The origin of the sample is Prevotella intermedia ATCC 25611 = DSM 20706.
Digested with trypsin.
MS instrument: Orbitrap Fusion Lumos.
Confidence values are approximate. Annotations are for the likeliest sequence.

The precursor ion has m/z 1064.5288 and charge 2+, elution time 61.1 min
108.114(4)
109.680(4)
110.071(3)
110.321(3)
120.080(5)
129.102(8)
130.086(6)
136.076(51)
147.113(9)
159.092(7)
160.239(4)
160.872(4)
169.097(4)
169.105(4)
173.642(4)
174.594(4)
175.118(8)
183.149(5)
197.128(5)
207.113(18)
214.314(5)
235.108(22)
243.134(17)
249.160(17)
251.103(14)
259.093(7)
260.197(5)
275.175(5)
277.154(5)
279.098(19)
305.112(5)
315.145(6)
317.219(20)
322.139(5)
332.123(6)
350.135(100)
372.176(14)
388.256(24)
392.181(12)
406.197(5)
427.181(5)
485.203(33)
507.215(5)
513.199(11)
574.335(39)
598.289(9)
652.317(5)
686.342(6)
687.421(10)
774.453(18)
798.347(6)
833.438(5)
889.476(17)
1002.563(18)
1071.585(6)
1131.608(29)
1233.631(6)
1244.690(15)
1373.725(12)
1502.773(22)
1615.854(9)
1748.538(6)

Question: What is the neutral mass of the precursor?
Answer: Take the m/z, subtract 1.00728, multiply what remains by 2, and you get 2127.043 Da.

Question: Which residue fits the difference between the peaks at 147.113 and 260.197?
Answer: The match is leucine or isoleucine (L/I): gap 113.084, residue mass 113.084.

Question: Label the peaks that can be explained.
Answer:
- 350.135: b3
- 136.076: immonium Y
- 574.335: y5
- 485.203: a4
- 1131.608: y10
- 388.256: y4
- 1502.773: y13
- 235.108: b2
- 317.219: y3
- 279.098: int(DY)
- 207.113: a2
- 1002.563: y9
- 774.453: y7
- 249.160: int(YI-CO)
- 889.476: y8
- 243.134: int(IE)
- 1244.690: y11
- 251.103: int(DY-CO)
- 372.176: int(IEE)
- 1373.725: y12
- 392.181: int(DYI)
- 513.199: b4
- 687.421: y6
- 147.113: y1
- 1615.854: y14
- 129.102: y1-H2O
- 159.092: immonium W
- 259.093: int(EE)
- 130.086: y1-NH3
- 332.123: b3-H2O
- 315.145: int(WAG)
- 406.197: int(YIE)
- 277.154: int(YI)
- 260.197: y2
- 322.139: a3

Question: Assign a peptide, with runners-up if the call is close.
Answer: YADYIEEIEIDSLWAGLK (confidence 99%)

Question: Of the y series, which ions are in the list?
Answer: y1, y2, y3, y4, y5, y6, y7, y8, y9, y10, y11, y12, y13 and y14.

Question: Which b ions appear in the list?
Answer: b2, b3 and b4.